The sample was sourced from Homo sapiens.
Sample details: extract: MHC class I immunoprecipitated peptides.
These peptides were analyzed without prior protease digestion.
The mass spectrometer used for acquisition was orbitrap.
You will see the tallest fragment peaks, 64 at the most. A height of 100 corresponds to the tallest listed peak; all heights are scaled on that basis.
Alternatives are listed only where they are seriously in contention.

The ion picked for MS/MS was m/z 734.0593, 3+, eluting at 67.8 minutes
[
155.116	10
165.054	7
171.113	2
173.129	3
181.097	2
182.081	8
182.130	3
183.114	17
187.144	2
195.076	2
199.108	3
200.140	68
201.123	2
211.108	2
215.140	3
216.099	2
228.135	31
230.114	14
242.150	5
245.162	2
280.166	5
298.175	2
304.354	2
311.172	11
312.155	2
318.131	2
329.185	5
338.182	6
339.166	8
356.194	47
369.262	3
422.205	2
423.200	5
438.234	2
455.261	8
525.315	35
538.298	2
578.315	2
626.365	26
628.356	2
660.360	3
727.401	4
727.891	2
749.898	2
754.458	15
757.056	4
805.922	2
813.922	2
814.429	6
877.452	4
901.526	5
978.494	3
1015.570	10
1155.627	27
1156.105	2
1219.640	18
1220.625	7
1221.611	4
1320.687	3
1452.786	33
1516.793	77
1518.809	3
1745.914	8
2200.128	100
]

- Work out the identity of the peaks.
  215.140 y2+ +PV; 525.315 y5+ +PRG; 626.365 y6+ +T; 754.458 y7+ +K; 901.526 y8+ +F; 1015.570 y9+ +N; 1219.640 y11+ +GM(ox); 1516.793 y14+ +PTV; 1745.914 y16+ +TQ; 228.135 b2+ +NL; 356.194 b3+ +Q; 455.261 b4+ +V; 1155.627 y11-CH4SO+; 749.898 y14-H2O++; 813.922 y15-H2O++; 978.494 y18-NH3++; 211.108 b2-NH3+; 338.182 b3-H2O+; 339.166 b3-NH3+; 438.234 b4-NH3+; 538.298 b5-H2O+; 200.140 a2+; 171.113 int. PT-CO; 173.129 int. VT-CO; 181.097 int. PT-H2O; 183.114 int. VT-H2O; 199.108 int. PT; 201.123 int. VT; 230.114 int. TQ; 242.150 int. LQ; 280.166 int. PTV-H2O; 298.175 int. PTV; 311.172 int. QVT-H2O; 329.185 int. QVT

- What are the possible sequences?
  NLQVTQPTVGM(ox)NFKTPRGPV - 99%

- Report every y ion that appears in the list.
  y2, y5, y6, y7, y8, y9, y11, y14 and y16.